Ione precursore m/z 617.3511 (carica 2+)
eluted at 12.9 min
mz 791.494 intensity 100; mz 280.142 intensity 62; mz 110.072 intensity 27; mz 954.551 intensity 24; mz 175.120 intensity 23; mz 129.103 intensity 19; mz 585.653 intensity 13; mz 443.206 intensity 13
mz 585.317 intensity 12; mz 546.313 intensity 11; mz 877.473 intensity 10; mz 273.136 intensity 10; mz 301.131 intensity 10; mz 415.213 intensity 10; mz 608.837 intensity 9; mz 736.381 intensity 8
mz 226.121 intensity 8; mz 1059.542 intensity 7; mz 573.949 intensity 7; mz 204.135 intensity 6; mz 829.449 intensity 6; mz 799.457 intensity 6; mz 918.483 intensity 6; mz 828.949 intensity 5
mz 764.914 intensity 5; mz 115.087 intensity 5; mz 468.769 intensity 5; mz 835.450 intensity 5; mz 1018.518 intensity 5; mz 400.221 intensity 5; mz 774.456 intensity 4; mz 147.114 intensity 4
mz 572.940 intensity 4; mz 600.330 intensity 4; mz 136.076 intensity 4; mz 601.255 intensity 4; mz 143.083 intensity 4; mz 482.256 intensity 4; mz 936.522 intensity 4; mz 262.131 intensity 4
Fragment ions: 110.07 [imm. H], 115.09 [a2], 136.08 [imm. Y], 143.08 [b2], 175.12 [y1], 262.13 [b3-H2O], 273.14 [HY-CO internal], 280.14 [b3], 301.13 [HY internal], 415.21 [a4], 443.21 [b4], 546.31 [y9^2], 608.84 [prec-NH3^2], 791.49 [y7], 954.55 [y8]
Interpretation: AAHYPVHLAVR (probable, 90%)
Calculated monoisotopic mass: 1232.6778 Da
Share of listed intensity explained: 66%
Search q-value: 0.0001

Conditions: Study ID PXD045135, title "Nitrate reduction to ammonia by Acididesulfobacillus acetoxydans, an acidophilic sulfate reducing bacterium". Derived from Acididesulfobacillus acetoxydans. Experimental condition: strain: DSM 29876; material: cells; medium: anoxic basal medium with glycerol and yeast extract; time: mid-exponential phase; treatment: sulfate as electron acceptor (20 mM sulfate). Protein cleavage by trypsin. The instrument in this experiment was Orbitrap Exploris 480; ions were fragmented by HCD.